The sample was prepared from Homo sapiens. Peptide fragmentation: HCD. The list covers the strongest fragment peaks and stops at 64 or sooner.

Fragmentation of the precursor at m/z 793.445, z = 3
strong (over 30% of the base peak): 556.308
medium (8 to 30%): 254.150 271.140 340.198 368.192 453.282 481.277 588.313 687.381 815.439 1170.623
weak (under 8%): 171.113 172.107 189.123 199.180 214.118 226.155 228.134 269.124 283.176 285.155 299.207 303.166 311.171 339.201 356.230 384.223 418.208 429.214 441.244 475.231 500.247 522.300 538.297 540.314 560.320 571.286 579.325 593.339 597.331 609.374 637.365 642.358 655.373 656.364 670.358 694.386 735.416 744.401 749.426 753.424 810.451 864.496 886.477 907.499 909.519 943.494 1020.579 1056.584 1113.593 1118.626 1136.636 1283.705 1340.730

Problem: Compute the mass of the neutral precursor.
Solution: The neutral mass is 2377.313 Da, from (m/z − 1.00728) × 3.

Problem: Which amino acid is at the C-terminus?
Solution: G = glycine.

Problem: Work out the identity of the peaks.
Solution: 171.113 -> y2-H2O | 189.123 -> y2 | 214.118 -> internal GVG | 228.134 -> y3-H2O | 254.150 -> internal GVP | 271.140 -> b3 | 285.155 -> y4-H2O | 303.166 -> y4 | 311.171 -> internal GVPG | 368.192 -> internal PGVGG | 418.208 -> b4 | 475.231 -> b5 | 481.277 -> internal PGVGGL | 556.308 -> y7 | 560.320 -> a6 | 571.286 -> b6-NH3 | 588.313 -> b6 | 655.373 -> y8 | 670.358 -> b7-NH3 | 687.381 -> b7 | 744.401 -> b8 | 815.439 -> b9 | 886.477 -> b10 | 943.494 -> b11 | 1056.584 -> b12 | 1113.593 -> b13 | 1170.623 -> b14 | 1283.705 -> b15 | 1340.730 -> b16

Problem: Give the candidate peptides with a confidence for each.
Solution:
#1 AAQFGLVGAAGLGGLGVGGLGVPGVGGLG (confidence 99%)

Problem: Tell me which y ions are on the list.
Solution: y2, y4, y7 and y8.